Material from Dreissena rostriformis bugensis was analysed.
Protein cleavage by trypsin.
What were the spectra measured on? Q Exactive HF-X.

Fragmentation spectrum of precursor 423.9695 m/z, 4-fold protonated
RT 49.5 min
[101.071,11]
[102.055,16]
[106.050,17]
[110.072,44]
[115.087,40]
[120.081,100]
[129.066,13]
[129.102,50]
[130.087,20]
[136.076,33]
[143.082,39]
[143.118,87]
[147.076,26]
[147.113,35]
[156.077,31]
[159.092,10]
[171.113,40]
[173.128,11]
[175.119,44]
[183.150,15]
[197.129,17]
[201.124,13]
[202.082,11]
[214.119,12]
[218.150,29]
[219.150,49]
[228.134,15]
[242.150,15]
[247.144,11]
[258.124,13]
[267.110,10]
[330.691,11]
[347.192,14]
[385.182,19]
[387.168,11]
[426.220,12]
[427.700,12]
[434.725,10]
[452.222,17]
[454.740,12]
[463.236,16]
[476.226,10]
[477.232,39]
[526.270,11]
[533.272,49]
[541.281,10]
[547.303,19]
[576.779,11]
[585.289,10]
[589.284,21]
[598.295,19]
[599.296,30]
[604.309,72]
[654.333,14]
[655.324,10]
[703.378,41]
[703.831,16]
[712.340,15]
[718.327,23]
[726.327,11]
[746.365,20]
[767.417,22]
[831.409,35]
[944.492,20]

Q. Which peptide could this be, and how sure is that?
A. VAVNNNHLLEYNHR
Confidence: 99%

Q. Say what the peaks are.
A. [(102.055, "immonium E"), (110.072, "immonium H"), (136.076, "immonium Y"), (143.118, "a2"), (171.113, "b2"), (175.119, "y1"), (426.220, "y3"), (541.281, "y8++"), (589.284, "y4"), (655.324, "y10++"), (703.831, "y11-NH3++"), (712.340, "y11++"), (718.327, "y5"), (831.409, "y6"), (944.492, "y7")]

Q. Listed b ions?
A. b2.

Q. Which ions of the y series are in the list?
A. y1, y3, y4, y5, y6, y7, y8, y10 and y11.

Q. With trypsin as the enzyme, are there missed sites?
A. None present.